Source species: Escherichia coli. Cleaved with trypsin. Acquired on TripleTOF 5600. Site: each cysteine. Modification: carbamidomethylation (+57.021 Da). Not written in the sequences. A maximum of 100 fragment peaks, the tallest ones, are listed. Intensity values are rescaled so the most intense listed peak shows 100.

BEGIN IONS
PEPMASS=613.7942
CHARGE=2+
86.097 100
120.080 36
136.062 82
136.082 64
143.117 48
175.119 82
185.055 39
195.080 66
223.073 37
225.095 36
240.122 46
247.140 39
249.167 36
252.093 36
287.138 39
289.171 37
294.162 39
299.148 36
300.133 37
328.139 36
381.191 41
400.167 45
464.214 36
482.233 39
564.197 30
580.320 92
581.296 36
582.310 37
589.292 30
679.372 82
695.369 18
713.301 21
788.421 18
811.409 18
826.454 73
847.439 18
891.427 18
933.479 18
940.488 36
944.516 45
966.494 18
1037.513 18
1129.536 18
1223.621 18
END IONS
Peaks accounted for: 175.12 is y1 +R, 580.32 is y4 +YIE, 679.37 is y5 +V, 826.45 is y6 +F, 940.49 is y7 +N, 287.14 is y2-17, 1037.51 is y8-17, 86.10 is immonium L/I, 120.08 is immonium F
What it could be:
1. DGNNFVYIER, 0.99
Precursor error: +0.9 ppm; Share of listed intensity explained: 31%; Backbone bonds with an ion: 5 of 9; Protein's organism: Escherichia coli; Residues whose order the peaks leave open: D1-N3, Y7-E9